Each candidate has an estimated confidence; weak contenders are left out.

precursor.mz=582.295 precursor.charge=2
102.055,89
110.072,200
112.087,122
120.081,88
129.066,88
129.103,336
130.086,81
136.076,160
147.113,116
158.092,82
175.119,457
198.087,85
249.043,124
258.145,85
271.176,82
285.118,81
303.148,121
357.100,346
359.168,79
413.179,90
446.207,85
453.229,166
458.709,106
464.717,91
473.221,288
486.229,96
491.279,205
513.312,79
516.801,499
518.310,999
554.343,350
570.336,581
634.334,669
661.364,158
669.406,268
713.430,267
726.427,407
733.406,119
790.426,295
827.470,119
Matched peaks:
| m/z | ion |
|---|---|
| 634.33 | y6 |
| 570.34 | y6-CH4SO |
| 175.12 | y1 |
| 726.43 | y8-CH4SO |
| 790.43 | y8 |
| 669.41 | y7-CH4SO |
| 112.09 | imm. R-NH3 |
| 733.41 | y7 |
| 827.47 | y9-CH4SO |
| 413.18 | b6-H2O |
| 129.07 | b2 |
| 258.15 | internal TGV |
| 198.09 | b3-H2O |
| 158.09 | y1-NH3 |
| 513.31 | y5-CH4SO |
Top hit: AGSGTGVGAM(ox)LAR
How sure: 0.90
Modified residues: oxidation on M10; Molecular formula: C46H82N16O17S; Calculated mass: 1162.5765 Da; Explained intensity: 40%; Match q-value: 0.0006; Protein: CXXC-type zinc finger protein 1 (CXXC1, Q9P0U4); Observed mass: 1162.575 Da

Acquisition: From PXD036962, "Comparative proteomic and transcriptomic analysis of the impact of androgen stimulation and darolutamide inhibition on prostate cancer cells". The sample is from Homo sapiens. The enzyme used for digestion was trypsin. Which instrument and fragmentation? Q Exactive Plus and HCD.